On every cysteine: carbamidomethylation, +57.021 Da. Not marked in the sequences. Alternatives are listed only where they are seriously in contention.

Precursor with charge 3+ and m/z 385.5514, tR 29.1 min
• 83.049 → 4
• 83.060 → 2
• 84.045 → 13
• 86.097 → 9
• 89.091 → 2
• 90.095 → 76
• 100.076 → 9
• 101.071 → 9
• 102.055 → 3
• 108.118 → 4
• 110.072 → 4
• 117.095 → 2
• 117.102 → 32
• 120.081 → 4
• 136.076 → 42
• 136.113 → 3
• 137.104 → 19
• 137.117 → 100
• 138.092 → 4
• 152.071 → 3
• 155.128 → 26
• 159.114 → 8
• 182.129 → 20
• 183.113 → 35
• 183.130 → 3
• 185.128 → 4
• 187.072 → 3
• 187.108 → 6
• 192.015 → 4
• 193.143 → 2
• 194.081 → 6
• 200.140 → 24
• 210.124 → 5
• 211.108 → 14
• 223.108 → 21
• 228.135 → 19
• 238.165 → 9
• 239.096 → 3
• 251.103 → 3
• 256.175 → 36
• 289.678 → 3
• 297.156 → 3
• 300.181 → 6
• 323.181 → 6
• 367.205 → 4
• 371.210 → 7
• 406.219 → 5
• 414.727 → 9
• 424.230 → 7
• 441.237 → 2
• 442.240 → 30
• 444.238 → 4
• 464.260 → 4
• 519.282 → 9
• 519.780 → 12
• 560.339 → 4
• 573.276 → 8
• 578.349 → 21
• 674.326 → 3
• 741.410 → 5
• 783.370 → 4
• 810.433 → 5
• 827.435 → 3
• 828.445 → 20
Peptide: VQVSYK(+8.01)GETK(+8.01) (confidence 0.99)
Mods: a heavy SILAC label on K6 and a heavy SILAC label on K10
Molecular formula: C38[13C]12H83N9[15N]4O17
Error: +0.9 ppm
Matched intensity: 63%
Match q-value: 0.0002
Assigned peaks:
y1	155.128
y2	256.175
y4	442.240
y5	578.349
y5++	289.678
y6	741.410
y6++	371.210
y7	828.445
y7++	414.727
y8++	464.260
b2	228.135
y1-H2O	137.117
y2-H2O	238.165
y3-H2O	367.205
y4-H2O	424.230
y5-H2O	560.339
y7-H2O	810.433
y9-H2O++	519.282
y9-NH3++	519.780
b2-H2O	210.124
b2-NH3	211.108
b8-H2O++	441.237
a2	200.140
int VS-CO	159.114
int GE	187.072
int VS	187.108
int SY-CO	223.108
int SY	251.103
int YK(+8.01)	300.181
int K(+8.01)GE	323.181
immonium E-H2O	84.045
immonium Q	101.071
immonium E	102.055
immonium Y	136.076

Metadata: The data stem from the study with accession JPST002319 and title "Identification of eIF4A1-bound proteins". The analysed material came from Homo sapiens. Experimental condition: strain: HEK293; material: cells; extract: streptavidin pulldown; silac mix: light naive cells vs heavy SBP-tagged eIF4A1-expressing cells. Digestion enzyme: trypsin. MS used: Q Exactive.